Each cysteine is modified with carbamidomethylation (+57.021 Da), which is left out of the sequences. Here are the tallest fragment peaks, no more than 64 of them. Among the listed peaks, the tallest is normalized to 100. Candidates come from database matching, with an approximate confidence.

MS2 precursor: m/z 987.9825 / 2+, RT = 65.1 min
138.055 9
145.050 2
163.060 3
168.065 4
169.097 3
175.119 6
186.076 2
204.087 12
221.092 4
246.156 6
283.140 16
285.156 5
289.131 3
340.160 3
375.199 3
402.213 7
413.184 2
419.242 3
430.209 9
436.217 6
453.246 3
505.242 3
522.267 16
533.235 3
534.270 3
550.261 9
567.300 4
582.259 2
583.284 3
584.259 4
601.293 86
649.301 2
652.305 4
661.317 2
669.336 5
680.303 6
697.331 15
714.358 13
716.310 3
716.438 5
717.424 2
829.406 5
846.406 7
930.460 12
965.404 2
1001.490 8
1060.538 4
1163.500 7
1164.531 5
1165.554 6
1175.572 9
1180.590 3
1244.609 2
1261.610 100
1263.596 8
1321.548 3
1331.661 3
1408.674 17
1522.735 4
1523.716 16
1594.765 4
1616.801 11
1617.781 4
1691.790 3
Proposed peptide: LGNPANFPYATIDPEEAR (99%)
PTMs: none | Chemical formula: C88H131N23O29 | Monoisotopic mass: 1973.9483 Da | Precursor error: +1.1 ppm | Share of listed intensity explained: 61% | Bonds covered: 11 of 17 | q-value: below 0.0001 | Observed mass: 1973.950 Da | Specificity: one end was not made by the enzyme | Residues whose order the peaks leave open: L1-N3, P4-A5, P8-Y9, I12-D13, P14-E15
Peak assignments: {"169.097": "internal PA", "175.119": "y1", "246.156": "y2", "283.140": "internal NPA", "285.156": "b3", "340.160": "internal GNPA", "375.199": "y3", "430.209": "internal PANF", "436.217": "b5-NH3", "453.246": "b5", "550.261": "b6-NH3", "583.284": "y5-H2O", "601.293": "y5", "661.317": "internal PYATID", "697.331": "b7-NH3", "714.358": "b7", "829.406": "y7", "930.460": "y8", "1001.490": "y9", "1261.610": "y11", "1408.674": "y12"}

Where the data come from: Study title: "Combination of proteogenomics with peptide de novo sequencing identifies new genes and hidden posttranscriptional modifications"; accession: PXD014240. Sample species: Sordaria macrospora. Conditions of this sample: strain: R19027 (wild type); genotype: wild type; genome: PRJNA391581; material: mycelium; time: 7 days; medium: BMM liquid medium; method: trypsin digestion, pH 8. Digestion of the proteins employed trypsin.